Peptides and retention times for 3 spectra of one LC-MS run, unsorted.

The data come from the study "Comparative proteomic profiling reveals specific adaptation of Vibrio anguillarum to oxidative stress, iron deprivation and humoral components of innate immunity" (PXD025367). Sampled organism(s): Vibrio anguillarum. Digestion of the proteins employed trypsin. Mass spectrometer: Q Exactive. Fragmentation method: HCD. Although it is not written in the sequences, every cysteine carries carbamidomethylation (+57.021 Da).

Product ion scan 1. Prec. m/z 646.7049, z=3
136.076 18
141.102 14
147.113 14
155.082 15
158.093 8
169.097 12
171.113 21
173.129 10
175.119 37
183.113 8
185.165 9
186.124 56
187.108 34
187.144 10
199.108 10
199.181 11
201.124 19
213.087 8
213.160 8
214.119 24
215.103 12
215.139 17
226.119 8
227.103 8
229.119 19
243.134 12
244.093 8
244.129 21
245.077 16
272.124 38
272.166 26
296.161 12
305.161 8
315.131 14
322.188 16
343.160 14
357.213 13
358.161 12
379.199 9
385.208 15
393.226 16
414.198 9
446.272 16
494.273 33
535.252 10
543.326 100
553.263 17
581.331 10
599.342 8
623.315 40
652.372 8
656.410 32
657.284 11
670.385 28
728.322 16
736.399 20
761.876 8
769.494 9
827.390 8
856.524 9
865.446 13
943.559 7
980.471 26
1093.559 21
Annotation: [(158.093, "y1-17"), (175.119, "y1"), (186.124, "y3-18^2"), (244.129, "a3"), (272.124, "b3"), (272.166, "y5^2"), (296.161, "TPP internal"), (357.213, "a4"), (385.208, "b4"), (446.272, "y4"), (543.326, "y5"), (581.331, "b6-18"), (599.342, "b6"), (656.410, "y6"), (670.385, "y13^2"), (769.494, "y7"), (856.524, "y8"), (943.559, "y9")]
ID: N[Deamidated]GVLLTPPTTSSILPGITR (0.95)
Eluted at 54.8 min

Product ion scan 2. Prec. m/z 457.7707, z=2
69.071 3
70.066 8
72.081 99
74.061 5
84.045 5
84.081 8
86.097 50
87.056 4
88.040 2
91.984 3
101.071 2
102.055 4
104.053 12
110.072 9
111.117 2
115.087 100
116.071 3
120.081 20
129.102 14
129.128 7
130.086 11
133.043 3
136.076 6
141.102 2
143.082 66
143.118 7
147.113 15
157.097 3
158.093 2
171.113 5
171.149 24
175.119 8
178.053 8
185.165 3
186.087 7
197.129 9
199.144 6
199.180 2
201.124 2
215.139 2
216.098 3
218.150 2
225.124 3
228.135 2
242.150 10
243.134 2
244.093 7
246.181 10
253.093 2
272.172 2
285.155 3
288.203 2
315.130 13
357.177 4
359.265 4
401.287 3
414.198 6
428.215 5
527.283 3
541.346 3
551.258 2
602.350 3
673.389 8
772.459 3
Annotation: [(72.081, "imm(V)"), (84.045, "imm(E-18)"), (84.081, "imm(K-17)"), (86.097, "imm(L/I)"), (87.056, "imm(N)"), (102.055, "imm(E)"), (115.087, "a1"), (129.102, "y1-18"), (130.086, "y1-17"), (143.082, "b1"), (143.118, "VA-28 internal"), (147.113, "y1"), (158.093, "AN-28 internal"), (171.113, "VA internal"), (186.087, "AN internal"), (215.139, "EI-28 internal"), (216.098, "NE-28 internal"), (225.124, "EI-18 internal"), (242.150, "b2"), (243.134, "EI internal"), (244.093, "NE internal"), (246.181, "y2"), (285.155, "VAN internal"), (315.130, "ANE internal"), (357.177, "NEI internal"), (359.265, "y3"), (414.198, "VANE internal"), (428.215, "ANEI internal"), (602.350, "y5"), (673.389, "y6"), (772.459, "y7")]
ID: [Carbamyl]-VVANEIVK (0.90)
Eluted at 27.5 min

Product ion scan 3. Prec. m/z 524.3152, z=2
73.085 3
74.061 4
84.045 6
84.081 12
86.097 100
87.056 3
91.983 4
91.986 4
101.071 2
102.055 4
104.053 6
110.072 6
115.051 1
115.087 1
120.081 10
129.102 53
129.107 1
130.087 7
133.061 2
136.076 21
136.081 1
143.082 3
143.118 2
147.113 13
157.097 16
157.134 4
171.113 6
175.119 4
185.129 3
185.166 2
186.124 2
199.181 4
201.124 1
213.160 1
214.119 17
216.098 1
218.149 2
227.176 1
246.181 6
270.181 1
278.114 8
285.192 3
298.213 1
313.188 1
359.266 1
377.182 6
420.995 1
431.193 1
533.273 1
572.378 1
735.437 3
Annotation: [(84.081, "imm(K-17)"), (86.097, "imm(L/I)"), (87.056, "imm(N)"), (129.102, "a1"), (130.087, "y1-17"), (136.076, "imm(Y)"), (147.113, "y1"), (157.097, "b1"), (185.166, "VI-28 internal"), (186.124, "a2"), (213.160, "VI internal"), (214.119, "b2"), (246.181, "y2"), (278.114, "YN internal"), (285.192, "a3"), (313.188, "b3"), (359.266, "y3"), (377.182, "VYN internal"), (572.378, "y5"), (735.437, "y6")]
ID: [Carbamyl]-LGVYNVIVK (0.90)
Eluted at 45.7 min